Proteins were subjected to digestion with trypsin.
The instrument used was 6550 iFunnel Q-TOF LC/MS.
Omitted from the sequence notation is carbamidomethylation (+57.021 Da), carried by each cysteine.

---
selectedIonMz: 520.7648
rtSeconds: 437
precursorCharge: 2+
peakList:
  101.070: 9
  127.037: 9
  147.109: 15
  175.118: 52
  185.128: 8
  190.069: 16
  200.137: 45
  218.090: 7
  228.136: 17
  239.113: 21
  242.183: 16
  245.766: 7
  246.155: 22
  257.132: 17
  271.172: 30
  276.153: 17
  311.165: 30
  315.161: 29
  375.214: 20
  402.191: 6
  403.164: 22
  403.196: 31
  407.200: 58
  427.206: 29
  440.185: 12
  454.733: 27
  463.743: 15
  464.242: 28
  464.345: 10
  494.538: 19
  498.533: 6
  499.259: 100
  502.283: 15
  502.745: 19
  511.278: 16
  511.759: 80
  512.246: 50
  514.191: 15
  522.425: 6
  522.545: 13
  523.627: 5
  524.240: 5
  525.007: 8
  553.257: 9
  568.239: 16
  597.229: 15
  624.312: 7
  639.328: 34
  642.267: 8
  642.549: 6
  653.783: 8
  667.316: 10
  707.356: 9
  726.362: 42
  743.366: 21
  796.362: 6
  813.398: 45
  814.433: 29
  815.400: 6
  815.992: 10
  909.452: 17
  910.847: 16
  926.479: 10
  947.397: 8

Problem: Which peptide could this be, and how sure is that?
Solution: {"[Carbamyl]-ALSSQHQAR": "90%"}

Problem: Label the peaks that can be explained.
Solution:
imm Q	101.070
y1	175.118
a2	200.137
b2	228.136
y2	246.155
b3	315.161
b4	402.191
y7^2	407.200
internal SSQH	440.185
y8-H2O^2	454.733
y8^2	463.743
y4	511.278
parent-H2O^2	511.759
parent-NH3^2	512.246
y5	639.328
b6	667.316
y6	726.362
y7-NH3	796.362
y7	813.398
y8-NH3	909.452
y8	926.479

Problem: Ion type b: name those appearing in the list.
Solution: b2, b3, b4 and b6.